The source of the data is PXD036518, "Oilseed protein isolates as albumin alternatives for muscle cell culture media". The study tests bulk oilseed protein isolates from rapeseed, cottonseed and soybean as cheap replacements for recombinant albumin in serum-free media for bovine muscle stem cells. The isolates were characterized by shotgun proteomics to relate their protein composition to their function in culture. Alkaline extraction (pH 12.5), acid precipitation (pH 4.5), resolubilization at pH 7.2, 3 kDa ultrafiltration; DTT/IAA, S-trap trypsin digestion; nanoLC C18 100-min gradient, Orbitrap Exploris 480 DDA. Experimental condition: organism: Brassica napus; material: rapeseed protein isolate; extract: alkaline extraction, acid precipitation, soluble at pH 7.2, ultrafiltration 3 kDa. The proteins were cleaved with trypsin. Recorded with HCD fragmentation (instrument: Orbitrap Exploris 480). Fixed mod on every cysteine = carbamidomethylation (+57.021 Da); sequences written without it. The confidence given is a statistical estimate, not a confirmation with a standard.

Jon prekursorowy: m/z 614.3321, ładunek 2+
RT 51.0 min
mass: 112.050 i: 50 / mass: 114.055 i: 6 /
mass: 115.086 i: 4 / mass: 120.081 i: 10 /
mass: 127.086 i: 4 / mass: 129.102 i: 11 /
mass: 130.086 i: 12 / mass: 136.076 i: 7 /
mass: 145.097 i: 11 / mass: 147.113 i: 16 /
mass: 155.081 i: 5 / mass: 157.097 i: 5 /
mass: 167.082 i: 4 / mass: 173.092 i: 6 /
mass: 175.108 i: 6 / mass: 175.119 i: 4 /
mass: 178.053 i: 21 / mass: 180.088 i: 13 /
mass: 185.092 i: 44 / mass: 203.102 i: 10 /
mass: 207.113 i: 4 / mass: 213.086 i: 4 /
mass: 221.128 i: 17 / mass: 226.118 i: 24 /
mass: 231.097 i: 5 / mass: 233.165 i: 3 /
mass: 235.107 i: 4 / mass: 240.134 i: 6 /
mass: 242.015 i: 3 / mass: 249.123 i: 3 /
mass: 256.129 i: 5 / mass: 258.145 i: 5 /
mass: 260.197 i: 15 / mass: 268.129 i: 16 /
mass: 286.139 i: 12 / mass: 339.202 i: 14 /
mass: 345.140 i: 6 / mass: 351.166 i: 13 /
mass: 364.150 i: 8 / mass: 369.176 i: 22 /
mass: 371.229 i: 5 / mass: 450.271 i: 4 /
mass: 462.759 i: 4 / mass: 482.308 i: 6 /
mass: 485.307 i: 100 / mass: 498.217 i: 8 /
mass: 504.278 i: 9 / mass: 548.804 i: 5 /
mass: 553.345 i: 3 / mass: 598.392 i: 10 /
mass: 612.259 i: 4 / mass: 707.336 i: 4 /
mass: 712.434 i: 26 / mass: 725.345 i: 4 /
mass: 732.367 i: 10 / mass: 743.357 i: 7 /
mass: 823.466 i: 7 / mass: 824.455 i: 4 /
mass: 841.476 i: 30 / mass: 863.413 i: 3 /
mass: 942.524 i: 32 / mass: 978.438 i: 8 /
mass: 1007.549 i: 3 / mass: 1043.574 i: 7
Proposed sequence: (ac)-AATTENLPQLK
How sure: 99%
Alternative assignments: nothing close
PTMs: acetylation on the N-terminus
Theoretical neutral mass: 1226.6507 Da
Cleavages seen: 9 of 10
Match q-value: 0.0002
Precursor neutral mass: 1226.650 Da
Stretches of unproven order: P8-Q9
Peak assignments: b1 at 114.055, y1-H2O at 129.102, y1-NH3 at 130.086, internal AT-CO at 145.097, y1 at 147.113, internal AT-H2O at 155.081, a2 at 157.097, b2-H2O at 167.082, internal AT at 173.092, internal TT-CO at 175.108, b2 at 185.092, internal TT at 203.102, internal TE-H2O at 213.086, internal PQ at 226.118, internal TE at 231.097, a3 at 258.145, y2 at 260.197, b3-H2O at 268.129, b3 at 286.139, internal LPQ at 339.202, internal TEN at 345.140, b4-H2O at 369.176, y3-NH3 at 371.229, y8-H2O(2+) at 462.759, y4 at 485.307, b5-H2O at 498.217, y10-H2O(2+) at 548.804, y5 at 598.392, b6-H2O at 612.259, y6 at 712.434, b7-H2O at 725.345, b7 at 743.357, y7-H2O at 823.466, y7-NH3 at 824.455, y7 at 841.476, y8 at 942.524, y9 at 1043.574